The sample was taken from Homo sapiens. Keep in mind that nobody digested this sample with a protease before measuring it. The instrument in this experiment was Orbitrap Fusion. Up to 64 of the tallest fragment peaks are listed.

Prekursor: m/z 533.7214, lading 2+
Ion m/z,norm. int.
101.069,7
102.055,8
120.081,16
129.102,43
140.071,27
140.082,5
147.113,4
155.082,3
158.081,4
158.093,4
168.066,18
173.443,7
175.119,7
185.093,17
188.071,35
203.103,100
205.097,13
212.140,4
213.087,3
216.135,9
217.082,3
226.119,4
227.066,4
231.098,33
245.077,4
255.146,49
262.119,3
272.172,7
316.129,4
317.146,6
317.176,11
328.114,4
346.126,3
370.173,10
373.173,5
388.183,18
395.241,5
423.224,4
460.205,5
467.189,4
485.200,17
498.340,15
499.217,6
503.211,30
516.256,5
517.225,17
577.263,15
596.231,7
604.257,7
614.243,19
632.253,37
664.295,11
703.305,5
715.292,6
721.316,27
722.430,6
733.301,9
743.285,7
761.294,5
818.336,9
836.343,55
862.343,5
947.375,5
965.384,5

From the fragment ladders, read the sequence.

Taking the precursor at m/z 533.7214 with its charge of 2+, we get a neutral mass of 1065.428 Da.

Reading from the C-terminal end, the y series starts at water plus a proton (19.018):
y1 205.097: +186.079 = W
y? 577.263: +372.166 = possibly W + W
y? 664.295: +87.032 = S
y? 721.316: +57.021 = G
y? 836.343: +115.027 = D
y? 965.384: +129.041 = E
The gap from the last y ion to the whole peptide (MH+) is 101.05, which corresponds to T

In the b series, reading runs from the N-terminus and begins at a proton (1.007):
b2 231.098: +230.091 = tentatively E + T, or M + V, order unknown
b3 346.126: +115.028 = D
b? 733.301: +387.175 = unidentified residues
b? 862.343: +129.042 = E
Step from the last b ion to MH+ less water: 186.08 = W

Across the two ladders, b 733.301 to the complement of y 577.263: 243.12 = tentatively D + K, or R + S, order unknown

Partial sequence: TEDGS(243.12 Da)EW.

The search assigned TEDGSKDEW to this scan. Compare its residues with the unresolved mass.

243.12 = KD (calculated 243.122)
Whole peptide: calculated 1065.425 Da, measured 1065.428.

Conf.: confident
Fragment assignments: 205.097 [y1+] | 577.263 [y4+] | 664.295 [y5+] | 721.316 [y6+] | 836.343 [y7+] | 965.384 [y8+] | 231.098 [b2+] | 346.126 [b3+] | 733.301 [b7+] | 862.343 [b8+] | 316.129 [y2-H2O+] | 703.305 [y6-H2O+] | 818.336 [y7-H2O+] | 947.375 [y8-H2O+] | 213.087 [b2-H2O+] | 328.114 [b3-H2O+] | 715.292 [b7-H2O+] | 203.103 [a2+] | 373.173 [internal-KDE] | 388.183 [internal-DGSK] | 460.205 [internal-SKDE] | 102.055 [imm. E]